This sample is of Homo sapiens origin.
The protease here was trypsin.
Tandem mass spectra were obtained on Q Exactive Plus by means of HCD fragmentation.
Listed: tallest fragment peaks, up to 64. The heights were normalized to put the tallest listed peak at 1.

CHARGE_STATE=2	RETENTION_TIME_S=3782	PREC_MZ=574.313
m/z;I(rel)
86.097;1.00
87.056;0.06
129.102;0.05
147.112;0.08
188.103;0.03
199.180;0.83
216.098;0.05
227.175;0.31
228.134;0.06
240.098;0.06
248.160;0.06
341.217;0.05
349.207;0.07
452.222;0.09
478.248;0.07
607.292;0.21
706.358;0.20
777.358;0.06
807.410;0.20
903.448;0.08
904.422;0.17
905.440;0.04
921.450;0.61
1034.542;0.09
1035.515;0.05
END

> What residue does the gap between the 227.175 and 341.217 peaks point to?
A difference of 114.042 is observed; it matches asparagine (N), residue mass 114.043.

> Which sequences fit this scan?
  LLNTVEETTK (prob. 99%)

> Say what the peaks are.
y1 147.112
y2 248.160
y3 349.207
y4 478.248
y5 607.292
y6 706.358
y7 807.410
y8 921.450
y9 1034.542
b2 227.175
b3 341.217
y1-H2O 129.102
y8-H2O 903.448
y8-NH3 904.422
y8-H2O^2+ 452.222
a2 199.180
int. NT-CO 188.103
int. NT 216.098
int. LN 228.134
L/I immonium 86.097
N immonium 87.056

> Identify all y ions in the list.
y1, y2, y3, y4, y5, y6, y7, y8 and y9.

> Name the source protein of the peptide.
Kinesin-like protein KIF11 (KIF11, P52732), residues 499 to 508.